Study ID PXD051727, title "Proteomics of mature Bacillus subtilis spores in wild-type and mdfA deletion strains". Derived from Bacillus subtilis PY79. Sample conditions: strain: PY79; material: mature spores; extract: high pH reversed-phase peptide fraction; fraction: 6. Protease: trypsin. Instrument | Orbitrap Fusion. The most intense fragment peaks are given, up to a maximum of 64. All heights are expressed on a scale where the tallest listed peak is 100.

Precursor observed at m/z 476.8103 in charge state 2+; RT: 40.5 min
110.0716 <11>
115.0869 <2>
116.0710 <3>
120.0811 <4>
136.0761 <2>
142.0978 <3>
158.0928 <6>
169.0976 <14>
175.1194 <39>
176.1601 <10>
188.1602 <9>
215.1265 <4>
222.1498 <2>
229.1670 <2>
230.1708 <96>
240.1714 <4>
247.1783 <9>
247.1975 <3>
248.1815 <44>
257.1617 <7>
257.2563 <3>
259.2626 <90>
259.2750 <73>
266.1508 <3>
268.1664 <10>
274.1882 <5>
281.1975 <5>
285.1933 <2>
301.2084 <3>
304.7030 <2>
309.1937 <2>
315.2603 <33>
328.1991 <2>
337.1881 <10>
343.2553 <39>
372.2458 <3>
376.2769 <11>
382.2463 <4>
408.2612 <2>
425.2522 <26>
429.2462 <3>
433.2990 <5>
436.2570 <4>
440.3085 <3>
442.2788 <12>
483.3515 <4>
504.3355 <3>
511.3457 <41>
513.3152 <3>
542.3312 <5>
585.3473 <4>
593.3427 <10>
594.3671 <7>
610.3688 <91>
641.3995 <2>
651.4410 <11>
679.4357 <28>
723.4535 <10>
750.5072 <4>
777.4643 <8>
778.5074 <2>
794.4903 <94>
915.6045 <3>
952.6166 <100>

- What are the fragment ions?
  y1-NH3 158.0928; y1 175.1194; tag ion 230.1708; y5^2+ 257.1617; int PAP 266.1508; int PAV 268.1664; y2 274.1882; a1 315.2603; y3-NH3 328.1991; int PAPA 337.1881; b1 343.2553; y4-NH3 425.2522; int PAPAV 436.2570; b2 440.3085; y4 442.2788; a3 483.3515; b3 511.3457; y5 513.3152; y6-NH3 593.3427; y6 610.3688; a5 651.4410; b5 679.4357; a6 750.5072; b6 778.5074; prec 952.6166

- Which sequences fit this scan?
  [TMT6plex]-LPAPAVR
Est. probability: 99%

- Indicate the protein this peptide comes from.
  Putative glycosyltransferase YtcC (ytcC, O34413), residues 11 to 17.

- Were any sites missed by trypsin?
  Missed sites: 0.